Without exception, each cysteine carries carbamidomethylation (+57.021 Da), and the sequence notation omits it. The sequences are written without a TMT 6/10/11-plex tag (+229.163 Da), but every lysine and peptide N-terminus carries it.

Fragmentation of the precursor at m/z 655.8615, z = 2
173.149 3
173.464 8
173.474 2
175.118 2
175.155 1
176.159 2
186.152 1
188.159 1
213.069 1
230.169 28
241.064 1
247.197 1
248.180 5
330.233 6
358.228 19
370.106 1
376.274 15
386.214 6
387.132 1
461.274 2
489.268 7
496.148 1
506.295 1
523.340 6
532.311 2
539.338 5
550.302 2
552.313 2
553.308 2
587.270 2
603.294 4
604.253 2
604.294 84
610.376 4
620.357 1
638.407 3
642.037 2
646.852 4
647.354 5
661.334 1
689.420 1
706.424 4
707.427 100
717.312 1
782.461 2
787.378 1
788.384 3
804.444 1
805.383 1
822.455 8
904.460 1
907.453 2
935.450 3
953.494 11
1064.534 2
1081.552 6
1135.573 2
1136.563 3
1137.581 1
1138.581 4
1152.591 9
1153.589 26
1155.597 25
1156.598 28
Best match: QMDPSFK, probability 99%
Modified residues: only the fixed ones
Monoisotopic mass: 1309.7106 Da
Error: -1.6 ppm
Matched intensity: 63%
Cleavages seen: 6 of 6
Taxon: Chaetomium thermophilum
What each peak is:
173.149 3 unknown
173.464 8 unknown
173.474 2 unknown
175.118 2 unknown
175.155 1 unknown
176.159 2 unknown
186.152 1 unknown
188.159 1 unknown
213.069 1 unknown
230.169 28 cleaved tag
241.064 1 unknown
247.197 1 unknown
248.180 5 unknown
330.233 6 a1
358.228 19 b1
370.106 1 unknown
376.274 15 y1
386.214 6 unknown
387.132 1 unknown
461.274 2 a2
489.268 7 b2
496.148 1 unknown
506.295 1 unknown
523.340 6 y2
532.311 2 unknown
539.338 5 unknown
550.302 2 unknown
552.313 2 unknown
553.308 2 unknown
587.270 2 b3-NH3
603.294 4 unknown
604.253 2 unknown
604.294 84 b3
610.376 4 y3
620.357 1 unknown
638.407 3 unknown
642.037 2 unknown
646.852 4 prec-H2O++
647.354 5 prec-NH3++
661.334 1 unknown
689.420 1 y4-H2O
706.424 4 unknown
707.427 100 y4
717.312 1 unknown
782.461 2 unknown
787.378 1 unknown
788.384 3 b5
804.444 1 y5-H2O
805.383 1 unknown
822.455 8 y5
904.460 1 unknown
907.453 2 a6
935.450 3 b6
953.494 11 y6
1064.534 2 unknown
1081.552 6 unknown
1135.573 2 unknown
1136.563 3 unknown
1137.581 1 unknown
1138.581 4 unknown
1152.591 9 unknown
1153.589 26 unknown
1155.597 25 unknown
1156.598 28 unknown

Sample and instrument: Organism(s): Thermochaetoides thermophila. Sample details: strain: CGMCC 3.17990; material: mycelium; medium: CCM medium; time: 3 days growth; temperature: 30, 50 and 55 °C mixed in one TMT set; fraction: 4. Enzymatic digestion was performed using trypsin. Instrument used: Q Exactive Plus. Fragmentation used: HCD.